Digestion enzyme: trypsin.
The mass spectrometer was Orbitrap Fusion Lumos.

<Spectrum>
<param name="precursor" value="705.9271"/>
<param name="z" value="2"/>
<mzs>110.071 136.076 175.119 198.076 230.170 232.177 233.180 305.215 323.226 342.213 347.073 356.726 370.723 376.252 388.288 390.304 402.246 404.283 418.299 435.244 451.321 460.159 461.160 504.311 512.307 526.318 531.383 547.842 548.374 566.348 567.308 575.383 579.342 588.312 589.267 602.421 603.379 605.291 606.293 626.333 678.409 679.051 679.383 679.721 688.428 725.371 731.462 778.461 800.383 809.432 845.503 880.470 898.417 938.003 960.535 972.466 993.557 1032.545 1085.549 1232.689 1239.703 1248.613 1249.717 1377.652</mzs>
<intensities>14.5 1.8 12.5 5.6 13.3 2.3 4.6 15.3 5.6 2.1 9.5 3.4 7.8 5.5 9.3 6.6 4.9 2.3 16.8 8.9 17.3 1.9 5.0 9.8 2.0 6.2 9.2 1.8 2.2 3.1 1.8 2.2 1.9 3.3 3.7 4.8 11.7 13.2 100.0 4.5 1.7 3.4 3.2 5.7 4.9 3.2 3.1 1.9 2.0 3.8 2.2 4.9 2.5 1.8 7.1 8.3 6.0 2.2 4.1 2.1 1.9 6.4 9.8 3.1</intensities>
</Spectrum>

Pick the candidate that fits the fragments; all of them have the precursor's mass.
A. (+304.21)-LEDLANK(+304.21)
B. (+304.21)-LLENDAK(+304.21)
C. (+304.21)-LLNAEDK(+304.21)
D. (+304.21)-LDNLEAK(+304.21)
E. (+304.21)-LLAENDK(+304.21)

E = (+304.21)-LLAENDK(+304.21). Matched b and y ions: 4 for A, 6 for B, 8 for C, 4 for D and 11 for E.

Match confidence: firm, 99%
Labelled peaks:
451.321 y1
418.299 b1
305.215 whole tag
531.383 b2
960.535 b6
390.304 a1
993.557 y6
880.470 y5
602.421 b3
809.432 y4
731.462 b4
566.348 y2
845.503 b5